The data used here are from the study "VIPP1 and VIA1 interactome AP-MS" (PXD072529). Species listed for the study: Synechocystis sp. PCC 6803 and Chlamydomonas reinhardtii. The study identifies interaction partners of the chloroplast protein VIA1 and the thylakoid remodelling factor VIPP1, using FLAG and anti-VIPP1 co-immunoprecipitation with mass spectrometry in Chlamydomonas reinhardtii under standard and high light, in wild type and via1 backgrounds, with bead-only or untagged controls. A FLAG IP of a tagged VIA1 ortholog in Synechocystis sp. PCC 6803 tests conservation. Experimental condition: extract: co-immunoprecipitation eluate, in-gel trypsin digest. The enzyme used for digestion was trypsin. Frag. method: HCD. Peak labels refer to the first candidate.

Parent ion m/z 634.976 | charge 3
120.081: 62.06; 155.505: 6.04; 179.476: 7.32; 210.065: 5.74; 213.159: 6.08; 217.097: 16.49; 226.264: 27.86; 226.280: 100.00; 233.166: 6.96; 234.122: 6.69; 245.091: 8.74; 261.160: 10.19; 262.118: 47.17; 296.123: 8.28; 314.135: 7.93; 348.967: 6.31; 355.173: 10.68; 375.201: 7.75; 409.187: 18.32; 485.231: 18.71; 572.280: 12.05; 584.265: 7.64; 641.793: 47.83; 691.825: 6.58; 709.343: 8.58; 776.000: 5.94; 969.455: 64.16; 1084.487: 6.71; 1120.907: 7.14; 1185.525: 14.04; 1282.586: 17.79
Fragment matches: 572.280 [y(4)], 709.343 [y(5)], 355.173 [y(5)^2+], 969.455 [y(7)], 485.231 [y(7)^2+], 1084.487 [y(8)], 1185.525 [y(9)], 1282.586 [y(10)], 641.793 [y(10)^2+], 262.118 [b(2)], 409.187 [b(3)], 584.265 [y(9)-H2O^2+], 245.091 [b(2)-NH3], 234.122 [a(2)], 213.159 [int LV], 233.166 [int FL-CO], 261.160 [int FL], 296.123 [int PTD-H2O], 314.135 [int PTD], 375.201 [int NFL], 120.081 [Imm-F]
Candidates, best first:
  FNFLVPTDPYHAYYR [0.99]
Modified residues: none | Calculated monoisotopic mass: 1901.9101 Da | Intensity explained: 68% | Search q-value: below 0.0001 | Protein's organism: Chlamydomonas reinhardtii | Observed mass: 1901.906 Da | Residues whose order the peaks leave open: F1-N2, L4-V5, P9-Y10, A12-R15